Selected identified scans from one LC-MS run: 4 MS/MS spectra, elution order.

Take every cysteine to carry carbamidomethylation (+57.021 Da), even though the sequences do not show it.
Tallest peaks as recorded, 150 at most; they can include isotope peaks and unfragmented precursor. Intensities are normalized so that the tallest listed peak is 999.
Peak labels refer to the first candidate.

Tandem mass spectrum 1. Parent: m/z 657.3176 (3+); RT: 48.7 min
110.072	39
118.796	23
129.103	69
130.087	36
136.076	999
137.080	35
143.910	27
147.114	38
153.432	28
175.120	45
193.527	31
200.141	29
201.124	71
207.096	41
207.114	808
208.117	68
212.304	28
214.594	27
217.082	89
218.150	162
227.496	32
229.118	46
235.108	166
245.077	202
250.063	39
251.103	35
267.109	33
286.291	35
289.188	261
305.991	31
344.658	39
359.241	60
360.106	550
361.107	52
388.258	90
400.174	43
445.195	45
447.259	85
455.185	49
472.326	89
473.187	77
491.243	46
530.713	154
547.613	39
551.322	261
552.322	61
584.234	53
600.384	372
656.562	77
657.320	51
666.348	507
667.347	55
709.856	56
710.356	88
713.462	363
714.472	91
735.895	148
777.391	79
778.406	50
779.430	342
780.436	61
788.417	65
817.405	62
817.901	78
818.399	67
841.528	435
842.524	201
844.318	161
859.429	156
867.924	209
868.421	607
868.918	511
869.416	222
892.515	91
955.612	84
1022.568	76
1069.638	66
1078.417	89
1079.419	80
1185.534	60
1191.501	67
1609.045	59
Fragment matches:
mz,ion
147.114,y1+
218.150,y2+
289.188,y3+
388.258,y4+
551.322,y5+
666.348,y6+
779.430,y7+
892.515,y8+
709.856,y12++
817.901,y14++
868.421,y15++
235.108,b2+
1078.417,b9+
1191.501,b10+
129.103,y1-H2O+
130.087,y1-NH3+
200.141,y2-H2O+
201.124,y2-NH3+
530.713,b9-H2O++
207.114,a2+
217.082,internal SE
229.118,internal LD
267.109,internal EH
110.072,immonium H
136.076,immonium Y
137.080,immonium Y iso1
208.117,a2+ iso1
552.322,y5+ iso1
667.347,y6+ iso1
710.356,y12++ iso1
780.436,y7+ iso1
818.399,y14++ iso1
868.918,y15++ iso1
869.416,y15++ iso2
1079.419,b9+ iso1
Plausible peptides:
- AYTSEHQ(deam)MELLDYVAAK - 99%
Mods: deamidation on Q7
Matched intensity: 58%

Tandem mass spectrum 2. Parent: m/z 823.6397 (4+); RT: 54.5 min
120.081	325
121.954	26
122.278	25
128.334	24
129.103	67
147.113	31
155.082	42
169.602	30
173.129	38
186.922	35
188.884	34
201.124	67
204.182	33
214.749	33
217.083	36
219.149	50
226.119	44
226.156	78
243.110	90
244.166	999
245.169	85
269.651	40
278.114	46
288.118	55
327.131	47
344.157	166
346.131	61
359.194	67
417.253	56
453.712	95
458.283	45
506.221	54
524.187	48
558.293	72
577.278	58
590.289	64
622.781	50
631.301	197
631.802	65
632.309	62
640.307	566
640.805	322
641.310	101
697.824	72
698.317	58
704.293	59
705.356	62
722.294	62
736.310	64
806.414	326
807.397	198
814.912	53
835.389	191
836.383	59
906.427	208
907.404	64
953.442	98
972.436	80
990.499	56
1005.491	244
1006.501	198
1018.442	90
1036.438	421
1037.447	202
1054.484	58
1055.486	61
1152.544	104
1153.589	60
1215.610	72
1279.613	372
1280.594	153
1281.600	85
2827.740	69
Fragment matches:
mz,ion
147.113,y1+
244.166,y2+
359.194,y3+
558.293,y5+
705.356,y6+
806.414,y7+
953.442,y8+
1054.484,y9+
1279.613,y12+
640.307,y12++
697.824,y13++
201.124,b2+
736.310,b6+
835.389,b7+
906.427,b8+
1005.491,b9+
1152.544,b10+
129.103,y1-H2O+
226.156,y2-H2O+
990.499,y9-CH4SO+
1215.610,y12-CH4SO+
631.301,y12-H2O++
173.129,a2+
807.397,a7+
155.082,internal PG
217.083,internal SE
226.119,internal PGA
243.110,internal NQ
278.114,internal YN
288.118,internal TAD
344.157,internal TNQ
417.253,internal VAVF
120.081,immonium F
245.169,y2+ iso1
631.802,y12-H2O++ iso1
632.309,y12-H2O++ iso2
640.805,y12++ iso1
641.310,y12++ iso2
1006.501,b9+ iso1
1055.486,y9+ iso1
Plausible peptides:
- ISEEYNVAVFVTNQMTADPGATM(ox)TFQADPK - 99%
Mods: oxidation on M23
Matched intensity: 72%

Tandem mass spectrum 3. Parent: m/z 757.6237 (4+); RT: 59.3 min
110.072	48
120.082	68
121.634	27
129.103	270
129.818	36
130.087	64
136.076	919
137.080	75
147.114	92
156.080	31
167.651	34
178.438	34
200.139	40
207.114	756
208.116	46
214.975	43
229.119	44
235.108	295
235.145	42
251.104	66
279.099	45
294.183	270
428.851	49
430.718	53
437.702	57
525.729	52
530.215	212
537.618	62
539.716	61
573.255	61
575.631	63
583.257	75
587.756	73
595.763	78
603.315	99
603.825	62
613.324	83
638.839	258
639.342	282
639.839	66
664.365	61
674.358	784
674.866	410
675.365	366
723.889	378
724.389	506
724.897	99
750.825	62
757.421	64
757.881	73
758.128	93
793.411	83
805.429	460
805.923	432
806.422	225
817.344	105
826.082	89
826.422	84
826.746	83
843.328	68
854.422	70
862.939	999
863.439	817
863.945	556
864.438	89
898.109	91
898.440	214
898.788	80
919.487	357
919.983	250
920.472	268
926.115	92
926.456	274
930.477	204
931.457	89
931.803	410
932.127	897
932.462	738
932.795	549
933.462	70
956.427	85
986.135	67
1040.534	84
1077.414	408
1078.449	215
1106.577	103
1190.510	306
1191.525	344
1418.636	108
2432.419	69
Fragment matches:
mz,ion
147.114,y1+
294.183,y2+
664.365,y6+
793.411,y7+
930.477,y8+
603.315,y10++
638.839,y11++
674.358,y12++
723.889,y13++
805.429,y14++
862.939,y15++
575.631,y15+++
919.487,y16++
613.324,y16+++
1040.534,y18++
826.082,y21+++
898.109,y23+++
931.803,y24+++
986.135,y25+++
235.108,b2+
817.344,b7+
1077.414,b9+
1190.510,b10+
595.763,b10++
1418.636,b12+
129.103,y1-H2O+
130.087,y1-NH3+
854.422,y15-NH3++
530.215,b9-H2O++
207.114,a2+
200.139,internal AK
229.119,internal LD
251.104,internal DY-CO
279.099,internal DY
110.072,immonium H
120.082,immonium F
136.076,immonium Y
137.080,immonium Y iso1
208.116,a2+ iso1
639.342,y11++ iso1
639.839,y11++ iso2
724.389,y13++ iso1
724.897,y13++ iso2
826.422,y21+++ iso1
863.439,y15++ iso1
863.945,y15++ iso2
898.440,y23+++ iso1
919.983,y16++ iso1
Plausible peptides:
- AYTSEHQMELLDYVAAKFHEEAGIFK - 99%
Mods: none
Matched intensity: 64%

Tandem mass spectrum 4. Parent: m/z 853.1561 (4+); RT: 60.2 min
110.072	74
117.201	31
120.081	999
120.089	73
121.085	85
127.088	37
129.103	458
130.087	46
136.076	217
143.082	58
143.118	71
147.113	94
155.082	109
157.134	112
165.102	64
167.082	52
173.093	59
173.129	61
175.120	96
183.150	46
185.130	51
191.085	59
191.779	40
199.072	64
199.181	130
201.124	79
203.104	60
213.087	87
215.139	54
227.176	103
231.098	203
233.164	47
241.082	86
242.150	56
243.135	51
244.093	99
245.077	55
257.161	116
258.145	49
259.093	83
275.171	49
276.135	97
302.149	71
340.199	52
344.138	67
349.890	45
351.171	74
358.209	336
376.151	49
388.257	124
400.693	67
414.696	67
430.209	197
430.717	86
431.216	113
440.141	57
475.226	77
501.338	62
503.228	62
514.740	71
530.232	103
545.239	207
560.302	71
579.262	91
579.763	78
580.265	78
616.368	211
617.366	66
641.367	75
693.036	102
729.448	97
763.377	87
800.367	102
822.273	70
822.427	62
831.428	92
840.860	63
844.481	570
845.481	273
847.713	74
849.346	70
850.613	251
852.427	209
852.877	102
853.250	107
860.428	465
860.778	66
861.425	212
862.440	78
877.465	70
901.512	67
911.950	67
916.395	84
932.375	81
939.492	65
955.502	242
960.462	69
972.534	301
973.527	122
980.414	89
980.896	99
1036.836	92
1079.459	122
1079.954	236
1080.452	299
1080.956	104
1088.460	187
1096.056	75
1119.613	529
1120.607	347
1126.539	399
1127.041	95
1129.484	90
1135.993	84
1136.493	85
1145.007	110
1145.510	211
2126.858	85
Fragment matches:
mz,ion
147.113,y1+
275.171,y2+
388.257,y3+
501.338,y4+
616.368,y5+
729.448,y6+
844.481,y7+
972.534,y8+
1119.613,y9+
560.302,y9++
129.103,y1-H2O+
130.087,y1-NH3+
257.161,y2-H2O+
258.145,y2-NH3+
955.502,y8-NH3+
244.093,b4-NH3++
302.149,internal PGF
430.209,internal PGFQ
545.239,internal PGFQD
120.081,immonium F
121.085,immonium F iso1
431.216,internal PGFQ iso1
617.366,y5+ iso1
845.481,y7+ iso1
1120.607,y9+ iso1
Plausible peptides:
- MKEDQVVAEEPGFQDEEESLFQDIDLLQK - 90%
Mods: none
Matched intensity: 37%

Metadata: Biological source: Homo sapiens. Digestion enzyme: trypsin. Fragmentation was done with HCD.